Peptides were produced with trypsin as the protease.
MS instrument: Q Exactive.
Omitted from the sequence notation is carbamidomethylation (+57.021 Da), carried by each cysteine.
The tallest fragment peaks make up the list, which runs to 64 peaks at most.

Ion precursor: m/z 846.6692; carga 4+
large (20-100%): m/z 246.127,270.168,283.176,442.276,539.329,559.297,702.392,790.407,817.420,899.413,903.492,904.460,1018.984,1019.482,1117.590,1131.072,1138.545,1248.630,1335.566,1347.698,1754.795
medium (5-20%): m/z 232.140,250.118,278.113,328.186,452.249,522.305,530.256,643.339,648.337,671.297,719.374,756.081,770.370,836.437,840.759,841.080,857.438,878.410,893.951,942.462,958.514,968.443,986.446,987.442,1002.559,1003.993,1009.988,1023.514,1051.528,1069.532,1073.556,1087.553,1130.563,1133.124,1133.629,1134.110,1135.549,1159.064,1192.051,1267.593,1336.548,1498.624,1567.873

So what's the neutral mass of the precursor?
3382.648 Da, obtained as 4 × (m/z − 1.00728).

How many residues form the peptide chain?
Its length is 31 residues.

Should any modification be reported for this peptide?
No reportable modification.

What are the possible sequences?
FLKSGDAAIVDMVPGKPMCVESFSDYPPLGR
Chance of being right: 0.99

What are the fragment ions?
{"y2": 232.14, "y4": 442.28, "y5": 539.33, "y5^2+": 270.17, "y6": 702.39, "y7": 817.42, "y8": 904.46, "y9": 1051.53, "y10": 1138.55, "y11": 1267.59, "y15": 1754.80, "y18^2+": 1018.98, "b6": 648.34, "b7": 719.37, "b8": 790.41, "b9": 903.49, "b9^2+": 452.25, "b10": 1002.56, "b11": 1117.59, "b11^2+": 559.30, "b12": 1248.63, "b13": 1347.70, "y5-17": 522.31, "int. PGK": 283.18, "int. IVD": 328.19, "int. PGKPMC": 671.30, "y18^2+ iso1": 1019.48}

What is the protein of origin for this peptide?
Elongation factor 1-alpha 1 (EEF1A1, P68104, Homo sapiens), residues 393 to 423; number of other genes with the same peptide: 2.

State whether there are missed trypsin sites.
The chain stayed uncut after K3, which makes 1.